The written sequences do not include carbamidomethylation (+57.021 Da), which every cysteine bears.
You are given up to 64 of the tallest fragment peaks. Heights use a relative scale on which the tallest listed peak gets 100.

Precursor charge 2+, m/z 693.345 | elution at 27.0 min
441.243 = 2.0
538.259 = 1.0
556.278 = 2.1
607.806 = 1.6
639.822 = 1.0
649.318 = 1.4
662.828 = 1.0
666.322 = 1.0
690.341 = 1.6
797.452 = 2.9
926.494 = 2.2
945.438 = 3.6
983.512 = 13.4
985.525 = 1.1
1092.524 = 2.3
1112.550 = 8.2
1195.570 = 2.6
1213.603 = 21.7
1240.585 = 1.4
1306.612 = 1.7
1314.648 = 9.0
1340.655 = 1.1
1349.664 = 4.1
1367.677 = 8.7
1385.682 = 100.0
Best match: ATTEGELKDFFK [99%]
Chemical formula: C63H96N14O21
Share of listed intensity explained: 88%
Bonds covered: 9 of 11
Protein: RRM domain-containing protein (PDIGIT_LOCUS10049, A0A9W4UMH0)
Residues: 57-68
Protein's organism: Periconia digitata
Peptide ends: one end was not made by the enzyme
Matched peaks:
441.243 = 2.0 y3
538.259 = 1.0 y4-H2O
556.278 = 2.1 y4
607.806 = 1.6 n/a
639.822 = 1.0 n/a
649.318 = 1.4 y11-NH3 2+
662.828 = 1.0 n/a
666.322 = 1.0 n/a
690.341 = 1.6 n/a
797.452 = 2.9 y6
926.494 = 2.2 y7
945.438 = 3.6 b9
983.512 = 13.4 y8
985.525 = 1.1 n/a
1092.524 = 2.3 b10
1112.550 = 8.2 y9
1195.570 = 2.6 y10-H2O
1213.603 = 21.7 y10
1240.585 = 1.4 n/a
1306.612 = 1.7 n/a
1314.648 = 9.0 y11
1340.655 = 1.1 n/a
1349.664 = 4.1 n/a
1367.677 = 8.7 n/a
1385.682 = 100.0 prec

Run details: Sample: Periconia digitata. Recorded for this sample: strain: Y3 (CNCM I-4278); material: mycelium. Cleaved with trypsin. Data acquired on timsTOF Pro.